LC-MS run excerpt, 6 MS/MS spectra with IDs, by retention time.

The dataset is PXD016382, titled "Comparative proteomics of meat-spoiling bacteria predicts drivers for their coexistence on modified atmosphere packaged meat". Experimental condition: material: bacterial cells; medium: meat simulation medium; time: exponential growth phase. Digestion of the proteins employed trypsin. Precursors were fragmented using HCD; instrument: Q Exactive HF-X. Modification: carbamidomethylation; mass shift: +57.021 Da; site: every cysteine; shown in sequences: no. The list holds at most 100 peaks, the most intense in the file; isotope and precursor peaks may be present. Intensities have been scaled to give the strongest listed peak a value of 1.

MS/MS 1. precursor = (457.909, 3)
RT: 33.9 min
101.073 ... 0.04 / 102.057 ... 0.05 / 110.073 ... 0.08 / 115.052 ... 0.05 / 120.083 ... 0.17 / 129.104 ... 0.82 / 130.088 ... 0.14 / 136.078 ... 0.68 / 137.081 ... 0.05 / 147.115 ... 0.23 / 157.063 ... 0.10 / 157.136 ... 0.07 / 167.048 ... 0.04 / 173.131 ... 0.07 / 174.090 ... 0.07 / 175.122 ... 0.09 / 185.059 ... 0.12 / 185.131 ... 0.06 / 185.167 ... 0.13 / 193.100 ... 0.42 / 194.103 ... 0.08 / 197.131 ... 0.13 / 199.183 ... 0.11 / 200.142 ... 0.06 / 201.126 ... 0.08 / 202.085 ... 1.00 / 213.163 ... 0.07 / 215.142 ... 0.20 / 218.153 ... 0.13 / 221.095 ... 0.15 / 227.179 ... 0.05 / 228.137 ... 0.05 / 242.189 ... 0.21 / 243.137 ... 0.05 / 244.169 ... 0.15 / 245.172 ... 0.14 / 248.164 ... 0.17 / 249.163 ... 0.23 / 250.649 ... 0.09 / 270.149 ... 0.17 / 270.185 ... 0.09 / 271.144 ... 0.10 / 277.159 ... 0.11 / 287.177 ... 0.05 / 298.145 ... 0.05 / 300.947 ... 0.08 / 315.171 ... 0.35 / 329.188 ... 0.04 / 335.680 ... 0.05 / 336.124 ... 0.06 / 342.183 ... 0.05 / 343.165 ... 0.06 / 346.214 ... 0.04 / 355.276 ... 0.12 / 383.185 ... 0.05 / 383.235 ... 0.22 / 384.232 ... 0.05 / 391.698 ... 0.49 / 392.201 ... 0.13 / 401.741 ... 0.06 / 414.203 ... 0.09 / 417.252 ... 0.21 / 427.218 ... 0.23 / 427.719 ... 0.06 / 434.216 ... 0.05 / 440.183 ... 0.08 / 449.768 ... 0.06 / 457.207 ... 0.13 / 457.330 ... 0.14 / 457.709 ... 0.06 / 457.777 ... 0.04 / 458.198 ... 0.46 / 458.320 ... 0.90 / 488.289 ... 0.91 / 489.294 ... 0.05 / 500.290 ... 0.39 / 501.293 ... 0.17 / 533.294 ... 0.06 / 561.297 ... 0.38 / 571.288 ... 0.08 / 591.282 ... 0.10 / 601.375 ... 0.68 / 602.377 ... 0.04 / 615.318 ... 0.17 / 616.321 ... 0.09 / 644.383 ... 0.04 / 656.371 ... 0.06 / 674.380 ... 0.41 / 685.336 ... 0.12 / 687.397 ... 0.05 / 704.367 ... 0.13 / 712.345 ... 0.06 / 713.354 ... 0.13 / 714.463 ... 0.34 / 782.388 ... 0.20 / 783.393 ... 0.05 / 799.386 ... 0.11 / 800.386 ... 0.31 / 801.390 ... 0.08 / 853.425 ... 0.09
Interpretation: ELYIAPNSEHAK
Assignment confidence: secure
Alternative assignments: n/a
PTMs: none; Bond coverage: 7 of 11; Protein match: Alpha/beta hydrolase (RAK27_16000, A0AAW9K2T4); Neutral mass: 1370.705 Da; Residues whose order the peaks leave open: E1-L2, Y3-I4, S8-H10
Interpreted peaks: 147.115 y1; 218.153 y2; 571.288 y5; 685.336 y6; 782.388 y7; 391.698 y7++; 853.425 y8; 427.218 y8++; 243.137 b2; 129.104 y1-H2O; 130.088 y1-NH3; 200.142 y2-H2O; 201.126 y2-NH3; 383.185 y7-NH3++; 102.057 a1; 215.142 a2; 110.073 immonium H; 136.078 immonium Y; 137.081 immonium Y M+1; 392.201 y7++ M+1; 427.719 y8++ M+1; 783.393 y7 M+1

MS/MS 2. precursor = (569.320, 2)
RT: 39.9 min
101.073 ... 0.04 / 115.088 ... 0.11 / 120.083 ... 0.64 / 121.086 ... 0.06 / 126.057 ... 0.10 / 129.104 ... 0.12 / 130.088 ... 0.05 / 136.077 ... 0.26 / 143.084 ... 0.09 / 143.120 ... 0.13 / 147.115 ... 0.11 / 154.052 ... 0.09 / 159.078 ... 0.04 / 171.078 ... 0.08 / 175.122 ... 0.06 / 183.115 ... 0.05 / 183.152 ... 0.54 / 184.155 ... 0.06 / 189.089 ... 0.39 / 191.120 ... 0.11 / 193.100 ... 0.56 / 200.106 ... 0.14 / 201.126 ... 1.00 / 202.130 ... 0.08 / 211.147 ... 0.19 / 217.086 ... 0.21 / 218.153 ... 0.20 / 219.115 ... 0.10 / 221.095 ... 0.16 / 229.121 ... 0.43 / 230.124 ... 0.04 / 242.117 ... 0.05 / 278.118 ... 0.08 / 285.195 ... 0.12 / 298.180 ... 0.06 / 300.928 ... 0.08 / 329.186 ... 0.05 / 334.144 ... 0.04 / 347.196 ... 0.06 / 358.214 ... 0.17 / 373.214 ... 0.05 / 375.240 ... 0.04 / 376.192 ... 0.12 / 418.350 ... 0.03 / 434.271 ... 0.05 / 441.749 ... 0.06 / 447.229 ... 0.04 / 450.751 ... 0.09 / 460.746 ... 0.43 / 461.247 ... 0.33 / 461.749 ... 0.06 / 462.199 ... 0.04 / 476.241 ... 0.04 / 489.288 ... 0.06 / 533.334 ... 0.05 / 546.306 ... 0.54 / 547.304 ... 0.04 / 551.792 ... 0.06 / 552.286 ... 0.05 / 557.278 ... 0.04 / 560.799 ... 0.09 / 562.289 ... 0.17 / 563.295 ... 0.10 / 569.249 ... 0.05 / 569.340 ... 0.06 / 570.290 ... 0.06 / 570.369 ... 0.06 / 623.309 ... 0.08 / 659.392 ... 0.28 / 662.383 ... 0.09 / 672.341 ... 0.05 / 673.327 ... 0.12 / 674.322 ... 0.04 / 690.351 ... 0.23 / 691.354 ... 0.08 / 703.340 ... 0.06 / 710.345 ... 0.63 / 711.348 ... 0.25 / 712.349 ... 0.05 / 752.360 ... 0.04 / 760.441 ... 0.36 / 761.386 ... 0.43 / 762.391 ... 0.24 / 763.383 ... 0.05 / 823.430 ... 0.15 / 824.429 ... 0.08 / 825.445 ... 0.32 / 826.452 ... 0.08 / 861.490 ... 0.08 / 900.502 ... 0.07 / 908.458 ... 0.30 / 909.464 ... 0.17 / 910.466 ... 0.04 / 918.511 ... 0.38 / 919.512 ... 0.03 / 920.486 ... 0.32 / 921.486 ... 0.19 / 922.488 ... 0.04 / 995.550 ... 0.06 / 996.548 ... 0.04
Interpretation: AAGIYEVSTVK
Assignment confidence: probable
Alternative assignments: n/a
PTMs: none; Bond coverage: 7 of 10; Protein match: DUF421 domain-containing protein (RAK27_11055, A0AAW9JUG6); Neutral mass: 1136.625 Da; Residues whose order the peaks leave open: S8-V10
Interpreted peaks: 147.115 y1; 434.271 y4; 533.334 y5; 662.383 y6; 825.445 y7; 995.550 y9; 143.084 b2; 200.106 b3; 129.104 y1-H2O; 130.088 y1-NH3; 115.088 a2; 560.799 parent-NH3++; 136.077 immonium Y; 826.452 y7 M+1; 996.548 y9 M+1
Another precursor seems to contribute: GYGTTLGNSLR [z=2] - 175.122 y1; 221.095 b2; 278.118 b3; 375.240 y3; 489.288 y4; 546.306 y5; 659.392 y6; 760.441 y7; 861.490 y8; 918.511 y9

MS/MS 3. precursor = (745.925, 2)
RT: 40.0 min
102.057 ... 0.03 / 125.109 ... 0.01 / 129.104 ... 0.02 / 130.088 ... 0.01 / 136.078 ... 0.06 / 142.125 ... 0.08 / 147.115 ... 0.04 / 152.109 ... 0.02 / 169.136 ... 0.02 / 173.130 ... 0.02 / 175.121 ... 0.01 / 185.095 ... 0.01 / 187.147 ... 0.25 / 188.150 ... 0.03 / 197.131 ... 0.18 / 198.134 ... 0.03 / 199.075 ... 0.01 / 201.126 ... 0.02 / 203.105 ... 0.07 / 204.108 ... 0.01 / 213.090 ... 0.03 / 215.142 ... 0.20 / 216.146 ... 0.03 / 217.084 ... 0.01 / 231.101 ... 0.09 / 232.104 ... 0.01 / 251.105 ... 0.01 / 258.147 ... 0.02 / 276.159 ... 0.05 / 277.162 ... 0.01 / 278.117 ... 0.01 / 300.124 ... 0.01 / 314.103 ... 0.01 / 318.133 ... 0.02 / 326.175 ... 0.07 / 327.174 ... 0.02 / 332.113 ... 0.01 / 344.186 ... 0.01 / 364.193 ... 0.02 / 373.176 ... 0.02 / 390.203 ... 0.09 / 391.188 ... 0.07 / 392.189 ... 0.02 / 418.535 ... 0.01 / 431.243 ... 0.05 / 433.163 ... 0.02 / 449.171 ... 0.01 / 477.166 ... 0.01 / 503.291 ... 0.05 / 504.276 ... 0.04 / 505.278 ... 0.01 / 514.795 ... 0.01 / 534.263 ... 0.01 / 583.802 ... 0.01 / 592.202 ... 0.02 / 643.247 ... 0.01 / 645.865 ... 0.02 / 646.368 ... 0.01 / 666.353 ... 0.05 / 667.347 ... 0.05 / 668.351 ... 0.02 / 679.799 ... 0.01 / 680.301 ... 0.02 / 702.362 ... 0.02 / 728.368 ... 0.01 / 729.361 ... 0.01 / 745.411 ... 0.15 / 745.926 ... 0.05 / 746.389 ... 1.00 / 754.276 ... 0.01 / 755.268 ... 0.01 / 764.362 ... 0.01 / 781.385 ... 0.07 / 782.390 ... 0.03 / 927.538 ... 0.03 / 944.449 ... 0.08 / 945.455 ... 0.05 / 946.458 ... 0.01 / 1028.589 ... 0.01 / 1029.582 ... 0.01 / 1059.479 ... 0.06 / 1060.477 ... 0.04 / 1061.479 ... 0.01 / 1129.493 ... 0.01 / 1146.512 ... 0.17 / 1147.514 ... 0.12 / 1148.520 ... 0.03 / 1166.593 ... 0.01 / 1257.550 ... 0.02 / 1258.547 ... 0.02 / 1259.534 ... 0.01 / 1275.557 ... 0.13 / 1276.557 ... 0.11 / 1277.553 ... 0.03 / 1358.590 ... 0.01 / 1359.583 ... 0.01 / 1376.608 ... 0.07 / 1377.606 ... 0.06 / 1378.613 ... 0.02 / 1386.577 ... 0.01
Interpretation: TVYVTPDKELVAR
Assignment confidence: probable
Alternative assignments: n/a
PTMs: none; Bond coverage: 5 of 12; Protein match: Rqc2 homolog RqcH (rqcH, A0AAW9JNA7); Neutral mass: 1489.835 Da; Residues whose order the peaks leave open: T1-V2, P6-A12
Interpreted peaks: 175.121 y1; 927.538 y8; 1028.589 y9; 514.795 y9++; 645.865 y11++; 201.126 b2; 364.193 b3; 173.130 a2; 745.926 parent++; 102.057 immonium E; 136.078 immonium Y; 646.368 y11++ M+1
Another precursor seems to contribute: ITESDYNYINEK [z=2] - 147.115 y1; 215.142 b2; 276.159 y2; 344.186 b3; 390.203 y3; 503.291 y4; 666.353 y5

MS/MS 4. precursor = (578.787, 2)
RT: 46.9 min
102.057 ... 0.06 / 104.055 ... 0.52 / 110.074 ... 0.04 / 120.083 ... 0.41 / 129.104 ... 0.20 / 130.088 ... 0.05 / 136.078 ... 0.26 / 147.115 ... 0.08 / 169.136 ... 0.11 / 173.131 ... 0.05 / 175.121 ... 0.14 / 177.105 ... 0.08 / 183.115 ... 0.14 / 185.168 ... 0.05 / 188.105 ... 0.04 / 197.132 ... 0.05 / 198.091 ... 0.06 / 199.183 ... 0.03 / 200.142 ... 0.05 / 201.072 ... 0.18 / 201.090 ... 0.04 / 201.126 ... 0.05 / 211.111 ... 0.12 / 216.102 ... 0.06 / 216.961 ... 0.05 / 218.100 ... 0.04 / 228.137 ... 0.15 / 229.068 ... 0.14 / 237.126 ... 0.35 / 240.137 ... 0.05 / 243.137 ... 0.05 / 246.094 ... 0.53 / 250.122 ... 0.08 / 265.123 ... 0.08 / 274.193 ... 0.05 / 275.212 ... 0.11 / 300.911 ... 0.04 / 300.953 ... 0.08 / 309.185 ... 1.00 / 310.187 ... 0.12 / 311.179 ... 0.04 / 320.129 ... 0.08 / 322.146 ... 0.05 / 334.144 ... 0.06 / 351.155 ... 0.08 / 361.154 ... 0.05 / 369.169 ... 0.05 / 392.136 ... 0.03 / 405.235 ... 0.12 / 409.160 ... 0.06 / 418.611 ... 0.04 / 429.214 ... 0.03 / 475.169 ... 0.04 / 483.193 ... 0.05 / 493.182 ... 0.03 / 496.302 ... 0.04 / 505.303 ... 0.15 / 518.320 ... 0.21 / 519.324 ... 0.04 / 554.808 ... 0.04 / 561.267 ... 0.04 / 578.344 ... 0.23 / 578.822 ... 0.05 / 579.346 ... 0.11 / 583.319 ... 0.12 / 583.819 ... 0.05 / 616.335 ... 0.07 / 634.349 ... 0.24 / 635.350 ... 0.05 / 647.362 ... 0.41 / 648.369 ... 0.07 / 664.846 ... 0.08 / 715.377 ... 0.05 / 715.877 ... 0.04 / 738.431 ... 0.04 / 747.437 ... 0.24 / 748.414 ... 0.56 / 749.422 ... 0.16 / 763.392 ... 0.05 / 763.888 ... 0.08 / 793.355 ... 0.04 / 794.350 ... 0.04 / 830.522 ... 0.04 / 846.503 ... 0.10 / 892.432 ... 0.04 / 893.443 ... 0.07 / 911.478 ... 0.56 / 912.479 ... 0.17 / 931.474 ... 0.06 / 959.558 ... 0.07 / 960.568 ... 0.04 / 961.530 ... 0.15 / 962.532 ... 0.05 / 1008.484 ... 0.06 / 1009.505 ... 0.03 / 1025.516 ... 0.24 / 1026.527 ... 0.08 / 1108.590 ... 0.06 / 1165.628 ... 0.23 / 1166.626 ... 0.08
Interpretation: MNYTEIMVR
Assignment confidence: secure
Alternative assignments: n/a
PTMs: none; Bond coverage: 8 of 8; Protein match: Probable tRNA sulfurtransferase (thiI, A0AAW9JY19); Neutral mass: 1155.559 Da; Residues whose order the peaks leave open: none
Interpreted peaks: 175.121 y1; 274.193 y2; 405.235 y3; 518.320 y4; 647.362 y5; 748.414 y6; 911.478 y7; 1025.516 y8; 246.094 b2; 409.160 b3; 1008.484 y8-NH3; 229.068 b2-NH3; 392.136 b3-NH3; 493.182 b4-NH3; 218.100 a2; 102.057 immonium E; 104.055 immonium M; 136.078 immonium Y; 519.324 y4 M+1; 648.369 y5 M+1; 749.422 y6 M+1; 912.479 y7 M+1; 1026.527 y8 M+1

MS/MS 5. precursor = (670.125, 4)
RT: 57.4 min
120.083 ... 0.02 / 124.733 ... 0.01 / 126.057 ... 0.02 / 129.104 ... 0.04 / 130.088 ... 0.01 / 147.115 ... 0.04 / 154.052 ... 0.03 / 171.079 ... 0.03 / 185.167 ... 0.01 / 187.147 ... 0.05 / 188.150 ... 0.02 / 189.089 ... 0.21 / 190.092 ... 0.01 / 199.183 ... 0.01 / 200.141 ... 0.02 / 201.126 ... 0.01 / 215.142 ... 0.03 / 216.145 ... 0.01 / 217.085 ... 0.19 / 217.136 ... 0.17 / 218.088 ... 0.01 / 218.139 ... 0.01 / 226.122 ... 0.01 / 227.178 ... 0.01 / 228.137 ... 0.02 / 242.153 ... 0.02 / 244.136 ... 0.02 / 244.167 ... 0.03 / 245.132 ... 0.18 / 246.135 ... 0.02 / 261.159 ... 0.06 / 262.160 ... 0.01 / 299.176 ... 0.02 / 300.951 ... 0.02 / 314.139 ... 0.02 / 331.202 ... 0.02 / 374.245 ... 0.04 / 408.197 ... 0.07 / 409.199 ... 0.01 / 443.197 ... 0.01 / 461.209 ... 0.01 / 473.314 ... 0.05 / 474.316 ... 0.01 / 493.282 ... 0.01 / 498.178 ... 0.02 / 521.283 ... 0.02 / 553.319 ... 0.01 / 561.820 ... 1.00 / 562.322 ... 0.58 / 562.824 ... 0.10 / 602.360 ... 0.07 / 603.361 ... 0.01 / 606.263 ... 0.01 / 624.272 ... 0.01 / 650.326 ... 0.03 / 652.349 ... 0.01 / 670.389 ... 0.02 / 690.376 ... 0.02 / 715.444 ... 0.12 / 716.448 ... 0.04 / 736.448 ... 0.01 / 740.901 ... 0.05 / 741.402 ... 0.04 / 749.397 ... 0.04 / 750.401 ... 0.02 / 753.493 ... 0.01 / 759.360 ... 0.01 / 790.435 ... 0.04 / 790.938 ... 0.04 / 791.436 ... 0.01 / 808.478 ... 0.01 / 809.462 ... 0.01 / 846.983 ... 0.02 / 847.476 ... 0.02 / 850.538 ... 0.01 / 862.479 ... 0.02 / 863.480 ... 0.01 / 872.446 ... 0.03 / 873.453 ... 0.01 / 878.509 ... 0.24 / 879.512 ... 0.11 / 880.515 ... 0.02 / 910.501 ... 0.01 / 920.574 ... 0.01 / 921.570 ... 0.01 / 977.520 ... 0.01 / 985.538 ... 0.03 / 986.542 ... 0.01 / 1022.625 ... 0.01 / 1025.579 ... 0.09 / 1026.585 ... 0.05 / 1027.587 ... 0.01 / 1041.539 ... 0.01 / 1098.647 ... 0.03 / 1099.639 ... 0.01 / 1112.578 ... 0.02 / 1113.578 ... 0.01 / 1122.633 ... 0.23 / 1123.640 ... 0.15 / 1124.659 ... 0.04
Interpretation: LDKDTEGLLLVTNDGTLAHNLLSPK
Assignment confidence: probable
Alternative assignments: n/a
PTMs: none; Bond coverage: 10 of 24; Protein match: Pseudouridine synthase (RAK27_15470, A0AAW9K751); Neutral mass: 2676.471 Da; Residues whose order the peaks leave open: L1-G7, N13-A18, H19-L22
Interpreted peaks: 147.115 y1; 244.167 y2; 331.202 y3; 808.478 y7; 690.376 y13++; 740.901 y14++; 790.435 y15++; 846.983 y16++; 759.360 b7; 872.446 b8; 985.538 b9; 129.104 y1-H2O; 130.088 y1-NH3; 201.126 a2; 741.402 y14++ M+1; 790.938 y15++ M+1; 791.436 y15++ M+2; 873.453 b8 M+1; 986.542 b9 M+1

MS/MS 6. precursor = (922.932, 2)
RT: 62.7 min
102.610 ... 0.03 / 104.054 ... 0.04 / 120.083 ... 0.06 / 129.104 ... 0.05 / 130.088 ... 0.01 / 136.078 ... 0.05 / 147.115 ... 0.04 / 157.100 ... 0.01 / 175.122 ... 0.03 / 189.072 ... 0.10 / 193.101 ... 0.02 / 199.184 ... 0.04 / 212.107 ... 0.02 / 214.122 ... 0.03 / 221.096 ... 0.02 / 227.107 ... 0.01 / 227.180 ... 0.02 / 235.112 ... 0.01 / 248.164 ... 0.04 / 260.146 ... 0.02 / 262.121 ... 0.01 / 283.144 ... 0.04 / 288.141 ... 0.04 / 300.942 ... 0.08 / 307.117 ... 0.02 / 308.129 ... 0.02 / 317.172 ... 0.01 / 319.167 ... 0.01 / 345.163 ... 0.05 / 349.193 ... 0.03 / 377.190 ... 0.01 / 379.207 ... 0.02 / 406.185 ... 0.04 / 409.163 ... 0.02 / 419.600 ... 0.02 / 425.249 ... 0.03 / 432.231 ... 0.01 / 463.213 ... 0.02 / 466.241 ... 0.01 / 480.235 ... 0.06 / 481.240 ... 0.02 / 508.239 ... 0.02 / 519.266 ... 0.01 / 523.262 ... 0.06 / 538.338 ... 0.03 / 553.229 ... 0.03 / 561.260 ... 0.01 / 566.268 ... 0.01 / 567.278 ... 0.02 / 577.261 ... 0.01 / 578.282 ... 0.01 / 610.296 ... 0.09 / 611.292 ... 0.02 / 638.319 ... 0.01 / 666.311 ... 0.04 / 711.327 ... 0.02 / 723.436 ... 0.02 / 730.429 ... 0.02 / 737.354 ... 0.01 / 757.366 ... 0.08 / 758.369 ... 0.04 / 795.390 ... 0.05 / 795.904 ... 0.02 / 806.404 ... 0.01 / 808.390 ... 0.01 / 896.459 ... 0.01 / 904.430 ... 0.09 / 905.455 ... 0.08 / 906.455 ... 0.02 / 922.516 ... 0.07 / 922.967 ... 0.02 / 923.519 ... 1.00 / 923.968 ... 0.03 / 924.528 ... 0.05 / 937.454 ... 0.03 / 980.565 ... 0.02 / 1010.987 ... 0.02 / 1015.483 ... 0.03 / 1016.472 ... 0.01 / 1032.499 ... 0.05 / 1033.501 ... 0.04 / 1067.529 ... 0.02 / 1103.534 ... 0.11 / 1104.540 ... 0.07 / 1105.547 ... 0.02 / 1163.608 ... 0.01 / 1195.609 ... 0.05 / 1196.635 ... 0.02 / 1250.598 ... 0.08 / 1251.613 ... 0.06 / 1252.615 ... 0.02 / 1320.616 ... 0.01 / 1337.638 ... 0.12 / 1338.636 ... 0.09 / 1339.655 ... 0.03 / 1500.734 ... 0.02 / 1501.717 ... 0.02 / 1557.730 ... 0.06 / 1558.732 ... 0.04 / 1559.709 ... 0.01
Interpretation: MGVGYSFAQFFSGSMTK
Assignment confidence: secure
Alternative assignments: n/a
PTMs: none; Bond coverage: 15 of 16; Protein match: LLM class flavin-dependent oxidoreductase (RAK27_13530, A0AAW9JVS1); Neutral mass: 1843.849 Da; Residues whose order the peaks leave open: M1-G2
Interpreted peaks: 147.115 y1; 248.164 y2; 379.207 y3; 466.241 y4; 523.262 y5; 610.296 y6; 757.366 y7; 904.430 y8; 1032.499 y9; 1103.534 y10; 1250.598 y11; 1337.638 y12; 1557.730 y14; 189.072 b2; 288.141 b3; 345.163 b4; 129.104 y1-H2O; 130.088 y1-NH3; 508.239 y9-NH3++; 1320.616 y12-NH3; 260.146 a3; 317.172 a4; 157.100 internal-GV; 193.101 internal-GY-CO; 214.122 internal-GVG; 221.096 internal-GY; 235.112 internal-SF; 308.129 internal-GYS; 377.190 internal-GVGY; 104.054 immonium M; 120.083 immonium F; 136.078 immonium Y; 758.369 y7 M+1; 1033.501 y9 M+1; 1104.540 y10 M+1; 1105.547 y10 M+2; 1338.636 y12 M+1; 1558.732 y14 M+1